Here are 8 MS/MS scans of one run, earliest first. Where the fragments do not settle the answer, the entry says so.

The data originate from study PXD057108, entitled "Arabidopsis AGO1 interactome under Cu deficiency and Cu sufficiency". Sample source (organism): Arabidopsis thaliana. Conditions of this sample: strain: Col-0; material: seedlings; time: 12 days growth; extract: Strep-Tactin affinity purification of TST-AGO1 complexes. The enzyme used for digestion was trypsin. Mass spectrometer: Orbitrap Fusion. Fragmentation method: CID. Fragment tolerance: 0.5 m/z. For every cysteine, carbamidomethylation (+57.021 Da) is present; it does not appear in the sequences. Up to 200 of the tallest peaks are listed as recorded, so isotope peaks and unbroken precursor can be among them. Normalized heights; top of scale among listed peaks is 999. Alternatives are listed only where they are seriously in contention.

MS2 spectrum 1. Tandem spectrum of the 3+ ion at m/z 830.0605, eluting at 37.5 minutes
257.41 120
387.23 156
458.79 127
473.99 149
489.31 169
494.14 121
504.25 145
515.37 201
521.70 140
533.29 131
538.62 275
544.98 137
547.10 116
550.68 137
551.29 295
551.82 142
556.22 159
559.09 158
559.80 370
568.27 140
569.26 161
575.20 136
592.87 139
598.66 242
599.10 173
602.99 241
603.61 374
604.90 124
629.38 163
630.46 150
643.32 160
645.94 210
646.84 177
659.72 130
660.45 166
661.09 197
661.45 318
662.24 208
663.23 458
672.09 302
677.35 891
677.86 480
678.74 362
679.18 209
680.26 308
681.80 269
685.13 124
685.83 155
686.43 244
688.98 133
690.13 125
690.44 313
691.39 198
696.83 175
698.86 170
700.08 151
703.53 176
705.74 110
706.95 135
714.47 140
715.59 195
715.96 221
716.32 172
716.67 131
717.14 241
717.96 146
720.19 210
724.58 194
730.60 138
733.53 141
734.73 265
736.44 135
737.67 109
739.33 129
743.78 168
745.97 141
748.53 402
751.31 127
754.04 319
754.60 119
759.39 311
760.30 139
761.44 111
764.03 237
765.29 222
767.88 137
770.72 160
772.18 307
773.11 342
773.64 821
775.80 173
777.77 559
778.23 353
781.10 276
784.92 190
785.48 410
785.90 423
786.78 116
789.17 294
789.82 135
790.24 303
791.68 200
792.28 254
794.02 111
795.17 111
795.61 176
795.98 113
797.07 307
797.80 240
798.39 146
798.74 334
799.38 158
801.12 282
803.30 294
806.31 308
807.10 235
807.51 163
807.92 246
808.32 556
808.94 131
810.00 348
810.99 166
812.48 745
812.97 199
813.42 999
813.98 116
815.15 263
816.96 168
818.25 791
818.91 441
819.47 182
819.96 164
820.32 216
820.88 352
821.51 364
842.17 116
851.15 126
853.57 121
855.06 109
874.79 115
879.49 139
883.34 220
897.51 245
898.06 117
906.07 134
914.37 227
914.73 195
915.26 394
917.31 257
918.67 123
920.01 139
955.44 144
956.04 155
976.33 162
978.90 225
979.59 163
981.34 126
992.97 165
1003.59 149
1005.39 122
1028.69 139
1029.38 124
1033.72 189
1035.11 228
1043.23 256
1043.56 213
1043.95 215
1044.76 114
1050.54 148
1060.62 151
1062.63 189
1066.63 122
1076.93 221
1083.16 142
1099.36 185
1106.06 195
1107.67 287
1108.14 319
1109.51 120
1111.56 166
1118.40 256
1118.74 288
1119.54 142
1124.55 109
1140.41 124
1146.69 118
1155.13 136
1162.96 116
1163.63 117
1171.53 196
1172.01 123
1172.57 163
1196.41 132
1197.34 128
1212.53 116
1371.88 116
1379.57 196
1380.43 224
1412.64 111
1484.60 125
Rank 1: VFHLAGNNQQGGFGGSQQQ[Deamidated]QEQK, 55%; else VFHLAGNNQQGGFGGSQQQQ[Deamidated]EQK, 25%; else VFHLAGNNQQGGFGGSQQ[Deamidated]QQEQK, 10%; else VFHLAGNNQQGGFGGSQQQQEQ[Deamidated]K, 5%
Positional isomers that this scan does not fully resolve.
Identified fragments (first sequence): [(559.80, "y10(2+)"), (568.27, "b5"), (661.45, "y5"), (685.83, "b13(2+)"), (690.44, "y13(2+)"), (714.47, "b14(2+)"), (739.33, "b7"), (754.60, "y14(2+)"), (797.07, "y22(3+)"), (818.25, "y15(2+)"), (853.57, "b8"), (917.31, "y7"), (978.90, "b19(2+)"), (1043.23, "b20(2+)"), (1107.67, "b21(2+)"), (1109.51, "b10"), (1118.40, "y10"), (1171.53, "b22(2+)"), (1379.57, "y13"), (1484.60, "b15")]

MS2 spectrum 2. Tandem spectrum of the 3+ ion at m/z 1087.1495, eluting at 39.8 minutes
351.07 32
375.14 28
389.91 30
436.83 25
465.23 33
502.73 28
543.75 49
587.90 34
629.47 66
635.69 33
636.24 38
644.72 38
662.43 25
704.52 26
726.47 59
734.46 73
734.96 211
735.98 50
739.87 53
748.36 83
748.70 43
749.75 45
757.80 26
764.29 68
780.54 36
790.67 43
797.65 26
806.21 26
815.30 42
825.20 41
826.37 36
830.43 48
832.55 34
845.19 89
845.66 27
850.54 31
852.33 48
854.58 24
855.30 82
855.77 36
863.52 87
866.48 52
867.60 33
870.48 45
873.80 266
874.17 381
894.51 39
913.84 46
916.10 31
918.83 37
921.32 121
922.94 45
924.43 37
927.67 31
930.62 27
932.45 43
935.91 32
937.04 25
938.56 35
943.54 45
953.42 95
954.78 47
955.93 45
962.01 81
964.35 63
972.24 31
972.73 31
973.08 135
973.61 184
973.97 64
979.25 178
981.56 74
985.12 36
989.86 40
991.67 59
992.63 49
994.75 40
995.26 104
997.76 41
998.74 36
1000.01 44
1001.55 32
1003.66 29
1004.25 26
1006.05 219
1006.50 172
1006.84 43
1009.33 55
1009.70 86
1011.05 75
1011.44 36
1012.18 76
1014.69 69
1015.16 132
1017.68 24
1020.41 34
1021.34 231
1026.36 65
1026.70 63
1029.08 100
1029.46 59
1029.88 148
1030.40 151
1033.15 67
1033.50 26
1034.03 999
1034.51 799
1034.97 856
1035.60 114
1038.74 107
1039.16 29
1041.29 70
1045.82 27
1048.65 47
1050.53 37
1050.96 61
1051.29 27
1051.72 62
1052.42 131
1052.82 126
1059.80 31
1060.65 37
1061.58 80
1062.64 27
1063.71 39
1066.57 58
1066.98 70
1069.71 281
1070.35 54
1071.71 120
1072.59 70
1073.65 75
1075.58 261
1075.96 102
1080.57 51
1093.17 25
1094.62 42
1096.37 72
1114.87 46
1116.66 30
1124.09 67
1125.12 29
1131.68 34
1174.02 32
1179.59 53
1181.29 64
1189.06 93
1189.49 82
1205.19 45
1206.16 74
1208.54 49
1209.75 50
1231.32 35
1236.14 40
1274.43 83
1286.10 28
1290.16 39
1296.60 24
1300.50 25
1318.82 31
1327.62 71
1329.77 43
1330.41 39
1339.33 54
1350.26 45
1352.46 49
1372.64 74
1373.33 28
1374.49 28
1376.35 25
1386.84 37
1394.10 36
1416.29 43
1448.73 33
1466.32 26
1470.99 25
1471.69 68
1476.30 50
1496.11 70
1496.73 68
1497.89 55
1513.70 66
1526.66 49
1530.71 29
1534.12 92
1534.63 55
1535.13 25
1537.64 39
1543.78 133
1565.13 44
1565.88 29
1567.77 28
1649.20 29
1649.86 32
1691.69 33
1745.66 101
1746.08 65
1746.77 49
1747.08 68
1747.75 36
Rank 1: QAQQQQHYGSHGYPNYYQSQTEMSLER isolated at M+1, 40%; else QAQQQQHYGSHGYPN[Deamidated]YYQSQTEMSLER, 25%; else something else, 35%
Identified fragments (first sequence): [(748.36, "b13-H2O(2+)"), (764.29, "y6"), (873.80, "y14(2+)"), (1029.08, "b26(3+)"), (1052.42, "b9-NH3 or y17(2+)"), (1069.71, "b9"), (1080.57, "y9"), (1208.54, "y10"), (1274.43, "y21(2+)"), (1513.70, "b13"), (1534.12, "b26-NH3(2+) or b26-H2O(2+)"), (1534.63, "y12"), (1745.66, "y14")]

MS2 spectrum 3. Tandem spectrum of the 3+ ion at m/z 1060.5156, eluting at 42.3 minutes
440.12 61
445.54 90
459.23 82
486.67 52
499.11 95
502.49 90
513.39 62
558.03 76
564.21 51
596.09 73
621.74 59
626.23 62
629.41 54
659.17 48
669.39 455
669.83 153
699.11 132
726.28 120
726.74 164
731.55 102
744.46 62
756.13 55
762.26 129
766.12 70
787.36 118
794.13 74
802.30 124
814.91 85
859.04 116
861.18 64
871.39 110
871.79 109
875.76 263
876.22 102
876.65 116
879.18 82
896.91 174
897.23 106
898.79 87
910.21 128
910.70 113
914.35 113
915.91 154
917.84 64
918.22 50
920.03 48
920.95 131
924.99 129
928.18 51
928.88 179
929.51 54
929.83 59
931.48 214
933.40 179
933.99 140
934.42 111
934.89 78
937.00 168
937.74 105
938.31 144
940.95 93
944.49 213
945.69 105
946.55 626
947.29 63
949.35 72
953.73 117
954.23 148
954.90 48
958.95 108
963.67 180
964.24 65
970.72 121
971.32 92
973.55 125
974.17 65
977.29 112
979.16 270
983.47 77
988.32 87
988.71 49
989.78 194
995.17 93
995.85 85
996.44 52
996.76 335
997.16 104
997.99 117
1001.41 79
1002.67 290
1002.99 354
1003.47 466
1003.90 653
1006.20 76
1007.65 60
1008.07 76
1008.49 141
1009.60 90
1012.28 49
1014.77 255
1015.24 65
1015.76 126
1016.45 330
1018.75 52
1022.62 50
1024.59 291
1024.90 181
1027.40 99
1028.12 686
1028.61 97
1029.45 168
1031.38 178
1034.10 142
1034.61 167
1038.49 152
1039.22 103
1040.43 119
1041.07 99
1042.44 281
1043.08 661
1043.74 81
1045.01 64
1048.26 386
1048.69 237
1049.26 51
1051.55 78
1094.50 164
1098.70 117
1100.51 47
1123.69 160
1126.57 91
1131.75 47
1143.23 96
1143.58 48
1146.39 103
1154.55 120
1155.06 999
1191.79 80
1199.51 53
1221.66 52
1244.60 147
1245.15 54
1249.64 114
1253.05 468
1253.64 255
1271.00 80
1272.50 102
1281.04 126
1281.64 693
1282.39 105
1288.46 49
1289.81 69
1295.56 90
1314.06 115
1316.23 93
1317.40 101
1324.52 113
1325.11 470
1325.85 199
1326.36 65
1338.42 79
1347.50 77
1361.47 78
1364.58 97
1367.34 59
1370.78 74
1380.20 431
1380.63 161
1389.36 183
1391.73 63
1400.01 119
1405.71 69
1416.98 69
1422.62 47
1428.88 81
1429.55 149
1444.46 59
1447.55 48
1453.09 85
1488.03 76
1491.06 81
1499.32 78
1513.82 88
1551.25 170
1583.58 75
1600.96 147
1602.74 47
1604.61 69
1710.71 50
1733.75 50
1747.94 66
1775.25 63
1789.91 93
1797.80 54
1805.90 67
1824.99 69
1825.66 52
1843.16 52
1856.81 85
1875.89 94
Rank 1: ATTEQSGPVGGDN[Deamidated]VDSNVLPYCSINKAEKK, 35%; else ATTEQSGPVGGDNVDSNVLPYCSIN[Deamidated]KAEKK, 20%; else ATTEQSGPVGGDNVDSN[Deamidated]VLPYCSINKAEKK, 20%; else something else, 25%
Positional isomers that this scan does not fully resolve.
Identified fragments (first sequence): [(669.39, "y11(2+)"), (871.39, "b9"), (876.22, "y15(2+)"), (933.40, "y16(2+)"), (970.72, "b20(2+)"), (1003.47, "y28(3+)"), (1040.43, "y18(2+)"), (1043.08, "b21-H2O(2+)"), (1100.51, "b12"), (1126.57, "y20(2+)"), (1155.06, "y21(2+)"), (1253.05, "y23(2+)"), (1281.64, "y24(2+)"), (1325.11, "y25(2+)"), (1389.36, "y26(2+)"), (1429.55, "b15"), (1453.09, "b28(2+)")]

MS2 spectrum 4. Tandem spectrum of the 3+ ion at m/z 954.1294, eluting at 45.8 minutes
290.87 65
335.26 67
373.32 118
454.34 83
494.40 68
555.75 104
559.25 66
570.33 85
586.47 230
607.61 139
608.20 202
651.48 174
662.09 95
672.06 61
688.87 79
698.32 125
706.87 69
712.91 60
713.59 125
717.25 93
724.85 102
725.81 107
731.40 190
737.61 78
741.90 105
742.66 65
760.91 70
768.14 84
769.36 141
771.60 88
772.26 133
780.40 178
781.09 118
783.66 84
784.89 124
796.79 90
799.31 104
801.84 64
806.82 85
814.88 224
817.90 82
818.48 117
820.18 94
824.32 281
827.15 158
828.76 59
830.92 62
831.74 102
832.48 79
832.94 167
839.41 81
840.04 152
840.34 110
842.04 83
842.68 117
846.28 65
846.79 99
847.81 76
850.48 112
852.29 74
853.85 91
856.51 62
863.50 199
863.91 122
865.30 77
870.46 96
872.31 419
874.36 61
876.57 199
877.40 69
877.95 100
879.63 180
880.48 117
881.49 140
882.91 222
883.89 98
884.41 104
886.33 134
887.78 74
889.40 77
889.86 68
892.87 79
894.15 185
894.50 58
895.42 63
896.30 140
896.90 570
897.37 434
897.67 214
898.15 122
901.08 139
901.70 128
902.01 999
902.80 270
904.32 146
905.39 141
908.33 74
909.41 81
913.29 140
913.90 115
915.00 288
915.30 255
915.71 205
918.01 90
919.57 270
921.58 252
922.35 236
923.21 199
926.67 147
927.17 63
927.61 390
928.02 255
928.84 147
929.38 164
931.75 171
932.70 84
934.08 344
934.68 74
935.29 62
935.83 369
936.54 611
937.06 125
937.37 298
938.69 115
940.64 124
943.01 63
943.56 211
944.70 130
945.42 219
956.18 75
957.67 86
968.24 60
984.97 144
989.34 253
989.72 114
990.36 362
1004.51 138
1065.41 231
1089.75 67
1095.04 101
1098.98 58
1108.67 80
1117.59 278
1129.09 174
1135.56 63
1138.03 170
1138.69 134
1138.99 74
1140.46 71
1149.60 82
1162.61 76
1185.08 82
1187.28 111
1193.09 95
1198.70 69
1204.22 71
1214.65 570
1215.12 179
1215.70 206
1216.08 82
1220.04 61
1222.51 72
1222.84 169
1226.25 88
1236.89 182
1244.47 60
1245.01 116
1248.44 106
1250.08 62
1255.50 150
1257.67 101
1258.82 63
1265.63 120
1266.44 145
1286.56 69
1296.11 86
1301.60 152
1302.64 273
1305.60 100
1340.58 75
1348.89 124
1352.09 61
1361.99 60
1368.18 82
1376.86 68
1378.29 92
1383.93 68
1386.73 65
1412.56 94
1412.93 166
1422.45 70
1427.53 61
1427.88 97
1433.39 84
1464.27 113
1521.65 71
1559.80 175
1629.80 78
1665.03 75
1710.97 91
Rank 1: ASSVKIPVVSQDESGN[Deamidated]GSLGESPSSSPEK, 80%; else something else, 20%
Identified fragments: [(373.32, "y3"), (586.47, "b6"), (688.87, "y14(2+)"), (717.25, "y15(2+)"), (731.40, "y7"), (760.91, "y16(2+)"), (818.48, "y8"), (863.50, "b9-H2O or b18-H2O(2+)"), (872.31, "b18(2+)"), (881.49, "b9"), (882.91, "y18(2+)"), (929.38, "y9-H2O or b19(2+)"), (957.67, "b20(2+)"), (990.36, "y20(2+)"), (1004.51, "y10"), (1089.75, "y22(2+)"), (1117.59, "y11"), (1138.03, "y23(2+)"), (1340.58, "b13"), (1427.88, "b14")]

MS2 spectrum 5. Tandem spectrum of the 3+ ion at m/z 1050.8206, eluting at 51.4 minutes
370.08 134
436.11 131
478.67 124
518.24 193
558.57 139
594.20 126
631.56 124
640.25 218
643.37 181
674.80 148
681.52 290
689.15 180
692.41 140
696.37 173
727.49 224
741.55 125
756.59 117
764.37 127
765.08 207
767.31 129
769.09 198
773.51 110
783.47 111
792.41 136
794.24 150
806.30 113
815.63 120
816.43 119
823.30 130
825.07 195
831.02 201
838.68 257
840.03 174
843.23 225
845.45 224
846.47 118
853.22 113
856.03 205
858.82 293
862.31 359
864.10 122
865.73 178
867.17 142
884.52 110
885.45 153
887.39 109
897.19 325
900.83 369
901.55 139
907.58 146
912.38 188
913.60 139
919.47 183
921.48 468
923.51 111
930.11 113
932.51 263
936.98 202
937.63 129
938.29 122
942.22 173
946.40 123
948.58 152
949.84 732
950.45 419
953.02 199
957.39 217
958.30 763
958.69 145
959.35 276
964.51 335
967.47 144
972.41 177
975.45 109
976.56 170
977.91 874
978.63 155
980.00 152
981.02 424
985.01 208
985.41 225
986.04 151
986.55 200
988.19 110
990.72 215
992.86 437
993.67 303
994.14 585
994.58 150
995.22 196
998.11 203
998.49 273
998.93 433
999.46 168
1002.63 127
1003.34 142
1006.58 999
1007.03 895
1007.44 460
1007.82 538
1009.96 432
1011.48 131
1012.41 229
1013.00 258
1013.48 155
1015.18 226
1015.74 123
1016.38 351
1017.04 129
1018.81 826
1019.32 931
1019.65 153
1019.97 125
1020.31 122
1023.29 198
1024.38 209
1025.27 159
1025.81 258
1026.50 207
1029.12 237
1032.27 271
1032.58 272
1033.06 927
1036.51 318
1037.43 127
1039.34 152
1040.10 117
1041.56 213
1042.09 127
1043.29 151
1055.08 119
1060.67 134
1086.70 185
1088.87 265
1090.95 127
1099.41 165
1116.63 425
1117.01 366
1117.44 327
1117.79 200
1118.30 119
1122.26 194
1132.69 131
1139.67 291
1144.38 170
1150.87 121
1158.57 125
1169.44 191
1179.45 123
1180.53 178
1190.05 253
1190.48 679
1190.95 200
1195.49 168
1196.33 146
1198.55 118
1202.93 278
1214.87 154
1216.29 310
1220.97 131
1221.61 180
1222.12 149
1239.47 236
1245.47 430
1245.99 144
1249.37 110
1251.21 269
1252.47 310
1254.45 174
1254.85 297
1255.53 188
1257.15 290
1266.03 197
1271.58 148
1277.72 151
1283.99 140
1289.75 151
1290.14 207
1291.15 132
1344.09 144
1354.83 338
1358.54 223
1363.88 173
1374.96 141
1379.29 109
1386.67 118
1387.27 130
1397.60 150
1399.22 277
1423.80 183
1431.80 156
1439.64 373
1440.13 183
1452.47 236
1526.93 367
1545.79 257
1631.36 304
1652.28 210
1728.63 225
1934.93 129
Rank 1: ILESEAQ[Deamidated]FGYGGPPPEEEEDYGGVRPGGGR, 55%; else ILESEAQFGYGGPPPEEEEDYGGVRPGGGR isolated at M+1, 25%; else something else, 20%
The 1 Da shift has two readings: isotope or deamidation.
Identified fragments (first sequence): [(643.37, "b6"), (900.83, "y17(2+)"), (919.47, "b8"), (949.84, "y18(2+)"), (975.45, "y10"), (976.56, "b9"), (977.91, "y19(2+)"), (1006.58, "y20(2+)"), (1116.63, "y22(2+)"), (1139.67, "b10"), (1190.48, "y23(2+)"), (1198.55, "b22(2+)"), (1254.85, "y24(2+)"), (1290.14, "y25(2+)"), (1354.83, "y26(2+) or b25(2+)"), (1431.80, "b27(2+)")]

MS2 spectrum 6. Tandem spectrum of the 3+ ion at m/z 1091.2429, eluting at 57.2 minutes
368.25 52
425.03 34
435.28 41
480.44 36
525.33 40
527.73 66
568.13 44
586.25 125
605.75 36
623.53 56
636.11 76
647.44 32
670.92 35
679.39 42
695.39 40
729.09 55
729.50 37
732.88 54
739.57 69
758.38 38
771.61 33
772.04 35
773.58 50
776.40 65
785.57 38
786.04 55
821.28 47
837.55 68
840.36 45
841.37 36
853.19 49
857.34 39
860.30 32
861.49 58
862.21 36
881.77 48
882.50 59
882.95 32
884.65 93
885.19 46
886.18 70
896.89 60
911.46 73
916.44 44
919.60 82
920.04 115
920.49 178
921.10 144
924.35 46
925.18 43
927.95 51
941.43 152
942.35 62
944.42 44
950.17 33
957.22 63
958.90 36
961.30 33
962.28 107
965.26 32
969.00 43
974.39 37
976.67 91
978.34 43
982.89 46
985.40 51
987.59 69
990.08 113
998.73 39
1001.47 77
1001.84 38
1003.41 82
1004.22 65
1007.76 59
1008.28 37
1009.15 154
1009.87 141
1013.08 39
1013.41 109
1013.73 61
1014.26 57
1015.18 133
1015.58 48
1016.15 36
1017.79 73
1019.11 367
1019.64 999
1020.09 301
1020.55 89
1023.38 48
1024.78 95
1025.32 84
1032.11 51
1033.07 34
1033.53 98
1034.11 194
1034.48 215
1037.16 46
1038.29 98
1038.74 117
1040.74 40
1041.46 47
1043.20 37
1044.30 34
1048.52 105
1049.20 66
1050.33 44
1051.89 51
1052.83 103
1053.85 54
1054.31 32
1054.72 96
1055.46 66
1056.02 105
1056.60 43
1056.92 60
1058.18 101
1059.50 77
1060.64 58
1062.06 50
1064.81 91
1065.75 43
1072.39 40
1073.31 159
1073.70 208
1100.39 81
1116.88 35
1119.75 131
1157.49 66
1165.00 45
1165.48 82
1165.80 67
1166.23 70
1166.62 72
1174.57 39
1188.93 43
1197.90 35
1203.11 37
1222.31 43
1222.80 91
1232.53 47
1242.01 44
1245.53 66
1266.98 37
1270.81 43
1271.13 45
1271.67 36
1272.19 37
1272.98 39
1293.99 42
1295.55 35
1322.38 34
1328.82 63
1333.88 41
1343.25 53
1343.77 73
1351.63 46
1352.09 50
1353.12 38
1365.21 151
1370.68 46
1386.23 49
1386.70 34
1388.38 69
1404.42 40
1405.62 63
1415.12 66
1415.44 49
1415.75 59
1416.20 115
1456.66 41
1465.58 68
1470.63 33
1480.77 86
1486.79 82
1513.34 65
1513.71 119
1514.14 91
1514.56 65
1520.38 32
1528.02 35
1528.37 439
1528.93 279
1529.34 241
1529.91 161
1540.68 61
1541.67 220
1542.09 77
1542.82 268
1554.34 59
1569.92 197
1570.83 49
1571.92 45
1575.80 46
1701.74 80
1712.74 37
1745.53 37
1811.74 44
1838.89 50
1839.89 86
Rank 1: SKPETGEVIGVFESLQPSDTDLGAKVPKDVK isolated at M+1, 85%; else something else, 15%
Identified fragments: [(586.25, "y5"), (884.65, "y8"), (941.43, "y9 or b9"), (1019.64, "y29(3+)"), (1054.72, "y10"), (1165.48, "b22(2+) or y22(2+)"), (1270.81, "y12"), (1365.21, "y26(2+)"), (1513.71, "b29(2+)"), (1528.37, "y29(2+)"), (1569.92, "y15"), (1570.83, "y15 13C"), (1701.74, "b16")]

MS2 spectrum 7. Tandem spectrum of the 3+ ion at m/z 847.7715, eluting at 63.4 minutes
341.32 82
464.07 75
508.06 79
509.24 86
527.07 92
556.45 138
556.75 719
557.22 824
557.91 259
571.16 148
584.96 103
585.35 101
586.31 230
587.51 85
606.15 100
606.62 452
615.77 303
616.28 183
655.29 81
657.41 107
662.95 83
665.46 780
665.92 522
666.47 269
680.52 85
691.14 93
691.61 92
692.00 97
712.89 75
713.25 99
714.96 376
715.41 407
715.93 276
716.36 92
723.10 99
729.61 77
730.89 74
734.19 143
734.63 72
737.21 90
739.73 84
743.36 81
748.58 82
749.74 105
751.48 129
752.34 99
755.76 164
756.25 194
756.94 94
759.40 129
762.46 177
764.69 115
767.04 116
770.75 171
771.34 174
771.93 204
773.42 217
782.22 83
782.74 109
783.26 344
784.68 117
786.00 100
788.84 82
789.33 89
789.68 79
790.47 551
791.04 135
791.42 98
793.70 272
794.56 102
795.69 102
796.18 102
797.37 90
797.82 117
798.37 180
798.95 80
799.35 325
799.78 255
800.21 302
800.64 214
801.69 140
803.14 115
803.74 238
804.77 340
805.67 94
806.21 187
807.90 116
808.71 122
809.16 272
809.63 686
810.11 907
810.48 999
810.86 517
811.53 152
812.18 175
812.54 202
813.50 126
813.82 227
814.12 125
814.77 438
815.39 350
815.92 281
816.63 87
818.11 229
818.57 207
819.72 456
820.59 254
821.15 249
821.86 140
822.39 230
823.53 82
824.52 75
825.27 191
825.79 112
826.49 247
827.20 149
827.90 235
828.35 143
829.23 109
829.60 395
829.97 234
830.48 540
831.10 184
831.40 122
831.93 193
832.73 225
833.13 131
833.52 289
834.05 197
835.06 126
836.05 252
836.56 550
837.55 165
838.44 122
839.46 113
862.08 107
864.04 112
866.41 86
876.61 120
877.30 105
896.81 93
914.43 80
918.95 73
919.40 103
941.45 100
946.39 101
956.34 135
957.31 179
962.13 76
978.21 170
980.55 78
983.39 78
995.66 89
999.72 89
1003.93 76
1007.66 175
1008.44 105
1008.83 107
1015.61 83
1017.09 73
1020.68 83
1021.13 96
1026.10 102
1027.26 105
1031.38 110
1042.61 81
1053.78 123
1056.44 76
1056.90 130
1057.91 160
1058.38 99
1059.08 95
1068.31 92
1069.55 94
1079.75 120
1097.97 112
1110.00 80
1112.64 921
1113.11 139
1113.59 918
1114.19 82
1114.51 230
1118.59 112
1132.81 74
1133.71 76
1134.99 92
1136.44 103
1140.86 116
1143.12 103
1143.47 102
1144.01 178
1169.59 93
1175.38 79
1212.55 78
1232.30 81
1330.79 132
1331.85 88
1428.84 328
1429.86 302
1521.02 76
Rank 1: LFPGLYGQPSVAVVPDQDAPSSAPK isolated at M+1, 35%; else LFPGLYGQPSVAVVPDQ[Deamidated]DAPSSAPK, 15%; else LFPGLYGQ[Deamidated]PSVAVVPDQDAPSSAPK, 5%; else something else, 45%
Identified fragments (first sequence): [(556.75, "y11(2+)"), (586.31, "y6"), (606.62, "y12(2+)"), (615.77, "b12(2+)"), (657.41, "y7"), (665.46, "b13(2+)"), (691.61, "y14(2+) or b6"), (714.96, "b14(2+)"), (784.68, "y16(2+)"), (821.15, "b16(2+)"), (978.21, "b19(2+)"), (1015.61, "y10"), (1112.64, "y11"), (1212.55, "b12-H2O"), (1428.84, "b14"), (1429.86, "b14 13C")]

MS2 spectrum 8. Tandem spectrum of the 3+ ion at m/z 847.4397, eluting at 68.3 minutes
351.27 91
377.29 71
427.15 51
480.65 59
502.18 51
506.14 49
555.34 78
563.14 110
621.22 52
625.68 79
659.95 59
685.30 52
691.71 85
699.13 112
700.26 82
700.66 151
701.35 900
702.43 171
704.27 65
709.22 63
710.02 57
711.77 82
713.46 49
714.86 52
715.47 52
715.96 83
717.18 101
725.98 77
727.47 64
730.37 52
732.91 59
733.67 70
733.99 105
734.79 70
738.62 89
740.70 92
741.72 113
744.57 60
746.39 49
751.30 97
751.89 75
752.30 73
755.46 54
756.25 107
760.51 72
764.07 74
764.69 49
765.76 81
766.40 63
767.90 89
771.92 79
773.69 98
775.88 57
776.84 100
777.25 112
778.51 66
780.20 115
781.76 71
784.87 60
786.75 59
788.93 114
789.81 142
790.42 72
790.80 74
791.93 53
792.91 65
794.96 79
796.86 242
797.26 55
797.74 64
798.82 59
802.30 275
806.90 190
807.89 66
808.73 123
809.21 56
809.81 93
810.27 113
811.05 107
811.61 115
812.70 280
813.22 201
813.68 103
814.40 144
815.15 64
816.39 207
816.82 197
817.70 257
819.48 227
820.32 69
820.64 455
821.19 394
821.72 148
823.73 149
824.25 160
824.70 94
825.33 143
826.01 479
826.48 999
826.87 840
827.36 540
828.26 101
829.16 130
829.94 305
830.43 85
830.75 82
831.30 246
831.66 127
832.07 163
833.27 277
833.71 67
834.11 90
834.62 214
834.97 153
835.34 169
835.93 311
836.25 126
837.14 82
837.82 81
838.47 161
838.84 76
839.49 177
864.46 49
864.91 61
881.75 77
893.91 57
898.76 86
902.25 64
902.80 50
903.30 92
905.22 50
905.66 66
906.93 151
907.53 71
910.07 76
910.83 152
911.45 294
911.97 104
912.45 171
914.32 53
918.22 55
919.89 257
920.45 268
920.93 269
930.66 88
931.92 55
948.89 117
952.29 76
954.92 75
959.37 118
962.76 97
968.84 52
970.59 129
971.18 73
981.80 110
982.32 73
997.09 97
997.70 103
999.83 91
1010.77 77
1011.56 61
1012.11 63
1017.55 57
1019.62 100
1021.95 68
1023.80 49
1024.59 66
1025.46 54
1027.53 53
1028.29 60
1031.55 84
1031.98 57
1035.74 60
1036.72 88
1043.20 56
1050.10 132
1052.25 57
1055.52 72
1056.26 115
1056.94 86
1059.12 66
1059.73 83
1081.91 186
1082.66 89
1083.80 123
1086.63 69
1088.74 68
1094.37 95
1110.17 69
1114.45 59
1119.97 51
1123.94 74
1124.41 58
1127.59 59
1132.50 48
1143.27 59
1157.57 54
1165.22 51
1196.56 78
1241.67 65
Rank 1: unknown